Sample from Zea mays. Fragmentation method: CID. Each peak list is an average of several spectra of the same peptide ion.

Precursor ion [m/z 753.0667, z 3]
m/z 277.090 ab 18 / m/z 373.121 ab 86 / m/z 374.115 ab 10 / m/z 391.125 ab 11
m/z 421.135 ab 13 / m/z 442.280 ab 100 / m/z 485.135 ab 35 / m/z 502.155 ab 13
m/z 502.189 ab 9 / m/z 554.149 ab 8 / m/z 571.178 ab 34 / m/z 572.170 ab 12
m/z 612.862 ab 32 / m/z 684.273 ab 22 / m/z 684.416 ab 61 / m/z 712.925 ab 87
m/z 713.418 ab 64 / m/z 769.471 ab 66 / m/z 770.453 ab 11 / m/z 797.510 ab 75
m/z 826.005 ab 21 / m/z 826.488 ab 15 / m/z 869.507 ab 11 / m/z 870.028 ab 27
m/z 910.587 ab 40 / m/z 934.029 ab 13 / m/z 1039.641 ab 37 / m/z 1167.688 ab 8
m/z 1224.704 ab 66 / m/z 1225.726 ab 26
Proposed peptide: ENM[+15.9949]ESLISIGQELLNKPVAR (confidence 0.99)
PTMs: oxidation on M3; Elemental formula: C96H165N27O33S; Monoisotopic mass: 2256.1784 Da; Bond coverage: 12 of 19; Order taken from the database: E1-M3, S8-I9, N15-K16, P17-R20
Peak assignments:
y4: 442.280
y13 2+: 712.925
b3-H2O: 373.121
y7: 797.510
y14 2+: 769.471
y11: 1224.704
y13 2+ iso1: 713.418
y6: 684.416
y8: 910.587
y9: 1039.641
y11 2+: 612.862
y11 iso1: 1225.726
y15 2+: 826.005
int. M[+15.9949]E: 277.090
b4-H2O: 502.155
y17 2+: 934.029
y16 2+: 869.507
b3: 391.125
b3-NH3: 374.115
y10: 1167.688